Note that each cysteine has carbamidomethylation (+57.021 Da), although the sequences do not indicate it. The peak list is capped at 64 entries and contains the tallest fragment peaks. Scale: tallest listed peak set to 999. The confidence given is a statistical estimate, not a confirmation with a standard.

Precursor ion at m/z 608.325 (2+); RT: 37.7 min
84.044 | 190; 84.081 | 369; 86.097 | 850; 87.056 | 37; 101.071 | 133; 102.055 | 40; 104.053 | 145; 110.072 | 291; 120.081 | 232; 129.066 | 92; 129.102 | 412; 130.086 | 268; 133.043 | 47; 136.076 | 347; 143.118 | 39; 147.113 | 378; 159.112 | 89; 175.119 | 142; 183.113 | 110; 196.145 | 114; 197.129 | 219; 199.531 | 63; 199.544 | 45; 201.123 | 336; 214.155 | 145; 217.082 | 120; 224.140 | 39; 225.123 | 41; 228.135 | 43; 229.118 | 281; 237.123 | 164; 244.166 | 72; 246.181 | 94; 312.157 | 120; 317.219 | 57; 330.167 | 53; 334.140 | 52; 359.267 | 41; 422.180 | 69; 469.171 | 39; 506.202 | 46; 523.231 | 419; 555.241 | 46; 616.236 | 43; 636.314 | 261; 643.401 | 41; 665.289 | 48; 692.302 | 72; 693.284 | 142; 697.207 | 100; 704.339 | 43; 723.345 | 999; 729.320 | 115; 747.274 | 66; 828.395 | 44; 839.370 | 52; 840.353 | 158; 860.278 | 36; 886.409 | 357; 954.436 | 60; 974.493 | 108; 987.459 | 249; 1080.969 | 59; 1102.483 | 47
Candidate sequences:
  QLTDDHFIVK: 90%
Modifications: none | Chemical formula: C55H86N14O17 | Calculated mass: 1214.6295 Da | Organism: Schistosoma mansoni
Peak annotations: 84.044 immonium Q-NH3; 84.081 immonium K-NH3; 86.097 immonium L/I; 101.071 a1+; 110.072 immonium H; 120.081 immonium F; 129.102 y1-H2O+; 130.086 y1-NH3+; 147.113 y1+; 214.155 a2+; 224.140 b2-H2O+; 225.123 b2-NH3+; 246.181 y2+; 312.157 internal-LTD-H2O; 330.167 internal-LTD; 359.267 y3+; 469.171 internal-TDDH; 555.241 b5-H2O+; 692.302 b6-H2O+; 693.284 b6-NH3+; 839.370 b7-H2O+; 840.353 b7-NH3+; 974.493 y8+

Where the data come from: Source organism: Schistosoma mansoni. Sample details: material: esophageal fragment; time: adult, 45 days after mouse infection. Digestion: trypsin.